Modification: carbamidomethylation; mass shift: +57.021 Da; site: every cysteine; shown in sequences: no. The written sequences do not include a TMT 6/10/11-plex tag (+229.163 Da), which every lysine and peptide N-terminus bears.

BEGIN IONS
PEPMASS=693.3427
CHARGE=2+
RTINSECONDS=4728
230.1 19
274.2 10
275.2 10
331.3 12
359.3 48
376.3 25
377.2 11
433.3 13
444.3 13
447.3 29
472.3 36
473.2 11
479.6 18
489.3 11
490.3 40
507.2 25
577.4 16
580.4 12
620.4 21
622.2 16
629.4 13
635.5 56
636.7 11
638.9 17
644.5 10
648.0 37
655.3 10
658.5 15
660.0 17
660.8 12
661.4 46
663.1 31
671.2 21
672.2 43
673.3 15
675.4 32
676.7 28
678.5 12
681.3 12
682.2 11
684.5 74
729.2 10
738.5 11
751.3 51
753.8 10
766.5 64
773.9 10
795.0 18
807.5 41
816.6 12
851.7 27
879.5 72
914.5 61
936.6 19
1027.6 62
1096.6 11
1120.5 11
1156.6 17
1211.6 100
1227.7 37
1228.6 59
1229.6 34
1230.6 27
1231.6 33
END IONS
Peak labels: 331.3 [a1], 359.3 [b1], 376.3 [y6(2+)], 444.3 [a2], 472.3 [b2], 473.2 [b2 isotope], 489.3 [y4-H2O], 507.2 [y4], 620.4 [y5], 635.5 [b3], 636.7 [b3 isotope], 684.5 [precursor-H2O(2+)], 738.5 [a4], 751.3 [y6], 766.5 [b4], 879.5 [b5], 914.5 [y7], 936.6 [b6], 1027.6 [y8], 1096.6 [b7], 1211.6 [b8]
Possible identities:
* ELYMIGCDR (confident, 99%)
Modifications: only the fixed ones
Formula: C56[13C]4H97N14[15N]O18S2
Calculated monoisotopic mass: 1384.6682 Da
Share of listed intensity explained: 46%
Backbone bonds with an ion: 8 of 8
Protein match: tRNA (carboxymethyluridine(34)-5-O)-methyltransferase ALKBH8 (ALKBH8, Q96BT7)
Position in protein: 426-434
Neutral mass: 1384.671 Da
Order not fixed by the main ion series: none

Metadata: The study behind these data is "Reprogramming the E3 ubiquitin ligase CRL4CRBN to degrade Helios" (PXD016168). This one is from Homo sapiens. Conditions of this sample: run type: fraction series; strain: Jurkat; material: cells; health: T-cell acute lymphoblastic leukemia cell line; time: 4 hours; tmt channels: vehicle (DMSO) x3, ALV1 1 µM, ALV2 1 µM; fraction: 16. Protease: trypsin. Instrument = Orbitrap Fusion Lumos; fragmentation = CID. Fragment tolerance: 0.5 m/z.